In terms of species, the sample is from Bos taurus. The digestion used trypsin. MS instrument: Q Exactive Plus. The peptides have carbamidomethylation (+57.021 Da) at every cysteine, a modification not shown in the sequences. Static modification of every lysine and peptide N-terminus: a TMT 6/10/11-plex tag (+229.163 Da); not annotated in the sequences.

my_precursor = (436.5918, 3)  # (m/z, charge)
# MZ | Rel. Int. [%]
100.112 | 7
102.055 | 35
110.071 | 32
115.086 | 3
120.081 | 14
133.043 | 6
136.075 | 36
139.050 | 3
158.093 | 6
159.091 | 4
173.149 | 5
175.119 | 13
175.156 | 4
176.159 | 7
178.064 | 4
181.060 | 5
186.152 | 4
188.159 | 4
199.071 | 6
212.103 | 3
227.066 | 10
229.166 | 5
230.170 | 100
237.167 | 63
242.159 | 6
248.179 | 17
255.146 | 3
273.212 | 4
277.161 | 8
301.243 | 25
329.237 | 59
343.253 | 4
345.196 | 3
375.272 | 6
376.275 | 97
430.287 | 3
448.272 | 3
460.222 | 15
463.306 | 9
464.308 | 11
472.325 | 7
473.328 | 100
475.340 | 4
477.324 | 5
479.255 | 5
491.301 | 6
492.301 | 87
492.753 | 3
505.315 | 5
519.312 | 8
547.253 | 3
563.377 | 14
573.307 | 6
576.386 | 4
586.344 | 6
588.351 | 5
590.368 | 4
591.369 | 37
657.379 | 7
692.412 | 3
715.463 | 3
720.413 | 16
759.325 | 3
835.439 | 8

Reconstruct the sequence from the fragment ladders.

Precursor m/z = 436.5918, charge = 3+, neutral mass = 1306.754 Da.

The y series goes from the C-terminus, and its starting value is water plus a proton (19.018):
y1 376.275: +357.257 = K(+229.16)
y2 473.328: +97.053 = P
y3 588.351: +115.023 = D
From the final y ion to the full peptide (MH+): 719.41 = residues not identified by this step

b ions read from the N-terminal end; the starting point is a proton (1.007):
b1 329.237: +328.230 = V with the terminal +229.16
b2 492.301: +163.064 = Y
b3 591.369: +99.068 = V
b4 720.413: +129.044 = E
b5 835.439: +115.026 = D
The gap from the last b ion to the whole peptide (MH+, less water) is 454.31, which corresponds to a gap that fits K(+229.16) + P (order open)

The matching peptide is VYVEDPK; 1306.754 Da is its calculated mass.

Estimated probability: 0.98
Peak identities: 102.06 = immonium E, 136.08 = immonium Y, 230.17 = tag ion, 237.17 = y2²⁺, 301.24 = a1, 329.24 = b1, 376.28 = y1, 464.31 = a2, 473.33 = y2, 492.30 = b2, 563.38 = a3, 588.35 = y3, 591.37 = b3, 692.41 = a4, 720.41 = b4, 835.44 = b5